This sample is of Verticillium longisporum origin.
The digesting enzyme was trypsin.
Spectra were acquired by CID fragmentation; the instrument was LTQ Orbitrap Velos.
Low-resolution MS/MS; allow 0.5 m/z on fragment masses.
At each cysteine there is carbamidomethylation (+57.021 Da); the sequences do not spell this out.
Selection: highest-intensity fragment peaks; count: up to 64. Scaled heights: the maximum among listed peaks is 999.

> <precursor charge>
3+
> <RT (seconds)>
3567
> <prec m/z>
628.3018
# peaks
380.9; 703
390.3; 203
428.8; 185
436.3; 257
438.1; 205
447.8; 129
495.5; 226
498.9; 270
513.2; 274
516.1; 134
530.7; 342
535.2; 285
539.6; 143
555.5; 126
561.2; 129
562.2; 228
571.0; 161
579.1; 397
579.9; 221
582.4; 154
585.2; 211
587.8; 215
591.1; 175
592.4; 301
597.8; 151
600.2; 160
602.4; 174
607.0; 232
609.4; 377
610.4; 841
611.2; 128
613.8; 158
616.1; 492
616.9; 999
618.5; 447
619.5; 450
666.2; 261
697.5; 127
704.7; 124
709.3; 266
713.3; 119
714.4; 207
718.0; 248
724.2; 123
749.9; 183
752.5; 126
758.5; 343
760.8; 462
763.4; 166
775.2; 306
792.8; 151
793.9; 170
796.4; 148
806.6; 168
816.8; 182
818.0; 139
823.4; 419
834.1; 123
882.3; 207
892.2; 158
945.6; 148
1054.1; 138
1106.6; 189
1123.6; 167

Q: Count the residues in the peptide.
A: Residues: 15.

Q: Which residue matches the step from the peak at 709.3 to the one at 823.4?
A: A residue mass of 114.0, that of asparagine (N), matches the observed gap of 114.1.

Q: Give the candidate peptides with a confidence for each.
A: FDWFLNADNPQVNFR
Chance of being right: 0.99

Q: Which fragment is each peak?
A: 436.3 = y3+; 535.2 = y4+; 380.9 = y6++; 495.5 = y8++; 530.7 = y9++; 587.8 = y10++; 718.0 = y12++; 709.3 = b5+; 823.4 = b6+; 447.8 = b7++; 562.2 = b9++

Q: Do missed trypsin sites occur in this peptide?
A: None present.